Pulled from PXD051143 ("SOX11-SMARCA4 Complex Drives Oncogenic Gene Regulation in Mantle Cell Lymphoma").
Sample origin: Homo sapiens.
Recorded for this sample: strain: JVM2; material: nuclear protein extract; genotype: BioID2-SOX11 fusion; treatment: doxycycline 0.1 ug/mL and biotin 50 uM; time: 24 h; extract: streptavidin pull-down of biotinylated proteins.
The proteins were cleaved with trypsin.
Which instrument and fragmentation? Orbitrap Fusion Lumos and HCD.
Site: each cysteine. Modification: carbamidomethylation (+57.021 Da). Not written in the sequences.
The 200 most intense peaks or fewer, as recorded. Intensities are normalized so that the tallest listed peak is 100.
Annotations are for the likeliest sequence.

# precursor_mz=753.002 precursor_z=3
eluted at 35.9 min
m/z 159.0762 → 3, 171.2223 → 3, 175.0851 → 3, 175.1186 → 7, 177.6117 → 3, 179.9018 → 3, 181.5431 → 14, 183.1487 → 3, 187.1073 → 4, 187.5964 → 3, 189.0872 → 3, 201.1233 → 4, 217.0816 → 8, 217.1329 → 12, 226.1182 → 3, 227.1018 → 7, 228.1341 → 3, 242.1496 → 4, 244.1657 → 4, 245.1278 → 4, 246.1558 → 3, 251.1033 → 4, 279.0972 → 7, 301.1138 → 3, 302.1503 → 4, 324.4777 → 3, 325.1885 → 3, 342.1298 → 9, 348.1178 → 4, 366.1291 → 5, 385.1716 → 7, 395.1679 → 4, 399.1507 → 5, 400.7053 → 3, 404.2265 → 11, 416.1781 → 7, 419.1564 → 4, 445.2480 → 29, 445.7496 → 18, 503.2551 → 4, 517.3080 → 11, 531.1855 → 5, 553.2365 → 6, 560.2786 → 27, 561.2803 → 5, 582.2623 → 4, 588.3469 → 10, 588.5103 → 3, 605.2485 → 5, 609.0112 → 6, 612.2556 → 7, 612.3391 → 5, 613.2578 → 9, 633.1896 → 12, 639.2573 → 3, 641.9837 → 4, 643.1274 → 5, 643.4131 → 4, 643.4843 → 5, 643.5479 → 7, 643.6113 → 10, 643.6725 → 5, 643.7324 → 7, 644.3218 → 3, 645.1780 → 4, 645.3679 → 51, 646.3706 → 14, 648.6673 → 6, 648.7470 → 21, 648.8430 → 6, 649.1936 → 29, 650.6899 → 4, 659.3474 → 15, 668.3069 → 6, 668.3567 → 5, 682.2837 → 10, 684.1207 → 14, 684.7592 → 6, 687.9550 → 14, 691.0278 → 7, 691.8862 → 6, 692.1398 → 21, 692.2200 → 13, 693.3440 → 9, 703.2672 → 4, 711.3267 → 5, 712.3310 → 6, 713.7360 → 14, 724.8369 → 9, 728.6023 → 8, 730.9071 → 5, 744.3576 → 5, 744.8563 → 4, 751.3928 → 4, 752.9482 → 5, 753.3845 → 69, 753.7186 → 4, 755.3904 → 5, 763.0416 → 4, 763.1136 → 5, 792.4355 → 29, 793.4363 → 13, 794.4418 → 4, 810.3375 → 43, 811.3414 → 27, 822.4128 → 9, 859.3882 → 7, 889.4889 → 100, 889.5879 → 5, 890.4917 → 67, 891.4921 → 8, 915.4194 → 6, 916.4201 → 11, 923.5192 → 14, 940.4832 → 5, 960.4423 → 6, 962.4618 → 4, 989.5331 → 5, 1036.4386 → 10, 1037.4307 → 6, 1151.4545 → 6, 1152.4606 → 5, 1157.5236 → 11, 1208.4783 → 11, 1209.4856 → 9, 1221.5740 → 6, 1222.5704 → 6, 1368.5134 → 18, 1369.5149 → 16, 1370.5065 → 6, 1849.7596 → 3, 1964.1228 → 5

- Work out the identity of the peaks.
  175.1186 y1, 404.2265 y3, 517.3080 y4, 588.3469 y5, 645.3679 y6, 792.4355 y7, 889.4889 y8, 445.2480 y8++, 1221.5740 y11, 217.0816 b2, 416.1781 b4, 553.2365 b5, 682.2837 b6, 810.3375 b7, 1036.4386 b9, 1151.4545 b10, 1208.4783 b11, 1368.5134 b12, 684.7592 b12++, 399.1507 b4-NH3, 189.0872 a2, 242.1496 int(GAL), 302.1503 int(PFG), 342.1298 int(PED), 395.1679 int(QHE), 445.7496 y8++ iso1, 646.3706 y6 iso1, 793.4363 y7 iso1, 794.4418 y7 iso2, 811.3414 b7 iso1, 890.4917 y8 iso1, 891.4921 y8 iso2, 1152.4606 b10 iso1, 1209.4856 b11 iso1, 1222.5704 y11 iso1, 1369.5149 b12 iso1, 1370.5065 b12 iso2

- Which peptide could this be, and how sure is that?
  SEAQHEQPEDGCPFGALTQR - confident

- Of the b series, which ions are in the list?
  b2, b4, b5, b6, b7, b9, b10, b11 and b12.

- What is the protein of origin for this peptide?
  Transcriptional adapter 3 (TADA3, O75528), residues 244 to 263.

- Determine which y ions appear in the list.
  y1, y3, y4, y5, y6, y7, y8 and y11.